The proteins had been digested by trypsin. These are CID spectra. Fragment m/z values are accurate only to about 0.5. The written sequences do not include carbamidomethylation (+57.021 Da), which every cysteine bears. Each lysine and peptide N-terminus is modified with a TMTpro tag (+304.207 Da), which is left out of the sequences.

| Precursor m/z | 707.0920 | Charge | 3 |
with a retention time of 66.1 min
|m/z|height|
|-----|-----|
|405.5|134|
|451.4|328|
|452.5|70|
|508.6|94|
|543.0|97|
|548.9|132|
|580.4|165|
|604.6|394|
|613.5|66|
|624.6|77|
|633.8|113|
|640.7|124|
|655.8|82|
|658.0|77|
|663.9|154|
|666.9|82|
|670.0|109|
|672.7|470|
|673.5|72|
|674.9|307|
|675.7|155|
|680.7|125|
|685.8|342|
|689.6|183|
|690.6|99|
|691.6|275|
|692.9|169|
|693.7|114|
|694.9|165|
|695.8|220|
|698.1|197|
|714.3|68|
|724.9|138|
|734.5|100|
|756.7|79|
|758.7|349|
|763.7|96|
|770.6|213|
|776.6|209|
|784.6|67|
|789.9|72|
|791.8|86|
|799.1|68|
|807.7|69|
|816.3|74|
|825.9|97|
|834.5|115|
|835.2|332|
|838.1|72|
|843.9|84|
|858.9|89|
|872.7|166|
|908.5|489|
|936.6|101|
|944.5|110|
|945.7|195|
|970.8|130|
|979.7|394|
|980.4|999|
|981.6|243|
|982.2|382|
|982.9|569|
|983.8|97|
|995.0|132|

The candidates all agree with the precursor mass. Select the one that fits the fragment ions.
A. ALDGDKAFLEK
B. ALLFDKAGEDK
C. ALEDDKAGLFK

ALDGDKAFLEK (A).

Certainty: near certain, 98%
Fragment assignments: 451.4 -> y1, 580.4 -> y2, 672.7 -> y6(2+), 758.7 -> y8(2+), 816.3 -> y9(2+), 872.7 -> y10(2+), 604.6 -> b3, 776.6 -> b5, 640.7 -> b7(2+), 714.3 -> b8(2+), 770.6 -> b9(2+), 835.2 -> b10(2+), 452.5 -> y1 M+1